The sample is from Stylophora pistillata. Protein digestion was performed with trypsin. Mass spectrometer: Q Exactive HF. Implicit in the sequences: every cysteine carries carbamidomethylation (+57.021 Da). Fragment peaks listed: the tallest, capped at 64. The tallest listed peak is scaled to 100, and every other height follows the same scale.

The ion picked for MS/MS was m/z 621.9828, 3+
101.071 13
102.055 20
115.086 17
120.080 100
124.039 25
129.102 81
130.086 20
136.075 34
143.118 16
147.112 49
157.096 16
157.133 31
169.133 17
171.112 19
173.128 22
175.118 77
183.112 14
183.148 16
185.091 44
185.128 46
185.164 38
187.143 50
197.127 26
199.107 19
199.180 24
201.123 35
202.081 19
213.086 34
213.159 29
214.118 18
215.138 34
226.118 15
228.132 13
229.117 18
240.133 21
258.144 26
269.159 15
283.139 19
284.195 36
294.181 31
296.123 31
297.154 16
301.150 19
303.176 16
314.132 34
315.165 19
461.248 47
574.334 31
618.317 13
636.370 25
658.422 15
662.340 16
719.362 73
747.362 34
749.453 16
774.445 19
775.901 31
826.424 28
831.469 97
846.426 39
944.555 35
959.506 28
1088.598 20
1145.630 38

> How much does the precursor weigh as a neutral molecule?
Applying (m/z − 1.00728) × 3 yields 1862.927 Da.

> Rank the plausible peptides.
{"DPTINSDEDKLTLQFK": "99%"}

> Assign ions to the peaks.
* 120.080 = imm F
* 129.102 = y(1)-H2O
* 719.362 = y(12) 2+
* 147.112 = y(1)
* 185.091 = a(2)
* 314.132 = b(3)
* 213.086 = b(2)
* 775.901 = y(13) 2+
* 294.181 = y(2)
* 296.123 = b(3)-H2O
* 826.424 = y(14) 2+
* 636.370 = y(5)
* 130.086 = y(1)-NH3
* 102.055 = imm E
* 315.165 = internal INS
* 662.340 = y(11) 2+
* 749.453 = y(6)
* 297.154 = internal INS-H2O
* 101.071 = imm Q

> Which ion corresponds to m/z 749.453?
m/z 749.453 corresponds to y(6), i.e. the last 6 residues (LTLQFK), charge 1+.

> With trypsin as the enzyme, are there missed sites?
1 (after K10).